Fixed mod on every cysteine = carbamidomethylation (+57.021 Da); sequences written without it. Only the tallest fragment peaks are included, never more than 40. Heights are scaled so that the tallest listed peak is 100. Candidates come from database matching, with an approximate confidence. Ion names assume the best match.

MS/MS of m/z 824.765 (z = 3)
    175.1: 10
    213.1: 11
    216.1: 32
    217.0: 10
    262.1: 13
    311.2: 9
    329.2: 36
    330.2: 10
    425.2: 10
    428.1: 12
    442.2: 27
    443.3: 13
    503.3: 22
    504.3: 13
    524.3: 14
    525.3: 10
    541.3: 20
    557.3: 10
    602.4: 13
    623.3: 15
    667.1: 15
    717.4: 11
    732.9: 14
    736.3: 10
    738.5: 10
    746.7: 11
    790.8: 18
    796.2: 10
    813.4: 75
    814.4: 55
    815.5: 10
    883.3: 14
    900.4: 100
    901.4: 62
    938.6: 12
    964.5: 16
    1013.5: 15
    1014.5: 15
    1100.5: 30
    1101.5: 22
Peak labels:
175.1 → y1
262.1 → y2
503.3 → y5
602.4 → y6
813.4 → y8
900.4 → y9
1013.5 → y10
1100.5 → y11
216.1 → b2
329.2 → b3
442.2 → b4
541.3 → b5
883.3 → y9-NH3
311.2 → b3-H2O
524.3 → b5-NH3
623.3 → b6-NH3
964.5 → b9-H2O
901.4 → y9 isotope
1101.5 → y11 isotope
Candidate: TNILVVLNDNEM[+15.9949]SISPNVGAISR
Certainty: high, 99%
Calculated mass: 2471.2690 Da | Intensity explained: 65% | Backbone bonds with an ion: 12 of 22 | Protein: 1-deoxy-D-xylulose-5-phosphate synthase (dxs, Q10ZY2) | Protein's organism: Trichodesmium erythraeum | Precursor neutral mass: 2471.273 Da

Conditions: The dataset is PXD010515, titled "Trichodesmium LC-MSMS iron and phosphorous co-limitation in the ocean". Sample: Trichodesmium erythraeum IMS101. The proteins underwent trypsin digestion. The experiment used Orbitrap Fusion as its mass spectrometer. Fragments were measured at unit resolution, so match them within 0.5 m/z.